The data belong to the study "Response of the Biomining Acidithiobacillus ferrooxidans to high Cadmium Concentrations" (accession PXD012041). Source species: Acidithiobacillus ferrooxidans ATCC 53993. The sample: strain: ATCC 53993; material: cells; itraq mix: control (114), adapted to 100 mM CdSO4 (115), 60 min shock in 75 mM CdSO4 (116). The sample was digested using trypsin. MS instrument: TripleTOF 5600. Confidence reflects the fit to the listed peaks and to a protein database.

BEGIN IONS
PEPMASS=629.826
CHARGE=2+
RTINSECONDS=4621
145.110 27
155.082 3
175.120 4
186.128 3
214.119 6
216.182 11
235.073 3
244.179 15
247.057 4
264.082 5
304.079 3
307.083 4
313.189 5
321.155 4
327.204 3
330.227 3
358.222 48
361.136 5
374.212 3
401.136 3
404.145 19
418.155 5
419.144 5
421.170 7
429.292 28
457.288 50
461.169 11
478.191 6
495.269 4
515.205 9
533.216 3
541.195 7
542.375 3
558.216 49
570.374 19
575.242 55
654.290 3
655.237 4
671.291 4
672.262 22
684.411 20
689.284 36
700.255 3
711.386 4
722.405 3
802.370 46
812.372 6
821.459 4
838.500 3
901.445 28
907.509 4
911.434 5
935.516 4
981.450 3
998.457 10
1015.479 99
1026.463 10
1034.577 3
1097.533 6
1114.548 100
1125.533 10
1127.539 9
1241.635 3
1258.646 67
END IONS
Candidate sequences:
* [+144.1021]-VNVINPGPC[+45.9877]R, 0.99
Modified residues: an iTRAQ 4-plex tag on the N-terminus and methylthio (MMTS) blocking on C9 | Matched intensity: 74% | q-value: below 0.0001
Marked peaks: 145.110 [cleaved tag], 155.082 [int. PG], 175.120 [y1], 214.119 [int. NV], 216.182 [a1], 244.179 [b1], 247.057 [int. PC[+45.9877]], 304.079 [int. GPC[+45.9877]], 307.083 [y2-NH3], 327.204 [int. NVI], 330.227 [a2], 358.222 [b2], 404.145 [y3-NH3], 421.170 [y3], 429.292 [a3], 457.288 [b3], 461.169 [y4-NH3], 478.191 [y4], 542.375 [a4], 558.216 [y5-NH3], 570.374 [b4], 575.242 [y5], 672.262 [y6-NH3], 684.411 [b5], 689.284 [y6], 802.370 [y7], 821.459 [b7-NH3], 838.500 [b7], 901.445 [y8], 998.457 [y9-NH3], 1015.479 [y9], 1258.646 [prec]